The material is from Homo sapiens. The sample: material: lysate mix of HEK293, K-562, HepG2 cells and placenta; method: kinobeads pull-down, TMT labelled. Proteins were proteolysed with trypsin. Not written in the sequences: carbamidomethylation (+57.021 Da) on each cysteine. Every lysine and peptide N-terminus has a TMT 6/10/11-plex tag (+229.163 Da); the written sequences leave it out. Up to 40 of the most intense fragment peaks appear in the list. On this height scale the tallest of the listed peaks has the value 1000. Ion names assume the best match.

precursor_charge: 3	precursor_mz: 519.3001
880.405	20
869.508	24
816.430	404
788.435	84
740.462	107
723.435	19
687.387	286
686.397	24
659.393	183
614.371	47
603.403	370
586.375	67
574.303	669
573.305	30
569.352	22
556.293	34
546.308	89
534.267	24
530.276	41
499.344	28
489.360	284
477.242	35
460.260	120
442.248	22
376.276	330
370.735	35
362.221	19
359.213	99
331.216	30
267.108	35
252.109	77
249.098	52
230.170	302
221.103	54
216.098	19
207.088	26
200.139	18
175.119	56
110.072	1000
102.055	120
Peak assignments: {"immonium E": 102.055, "immonium H": 110.072, "int(TN)": 216.098, "tag ion": 230.170, "int(EH-H2O)": 249.098, "int(HN)": 252.109, "int(EH)": 267.108, "a1": 331.216, "b1": 359.213, "y4-NH3²⁺": 362.221, "y4²⁺": 370.735, "y1": 376.276, "b2-H2O": 442.248, "b2": 460.260, "y2": 489.360, "b7²⁺": 534.267, "a3": 546.308, "b3-H2O": 556.293, "b3": 574.303, "y3-NH3": 586.375, "y3": 603.403, "a4": 659.393, "b4": 687.387, "y4-NH3": 723.435, "y4": 740.462, "a5": 788.435, "b5": 816.430, "y5": 869.508}
Interpretation: ETNIEHNLK
ID confidence: firm
Modified residues: only the fixed ones
Molecular formula: C62[13C]8H116N16[15N]2O21
Mass error: +0.8 ppm
Explained intensity: 92%
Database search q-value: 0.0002
Order not fixed by the main ion series: none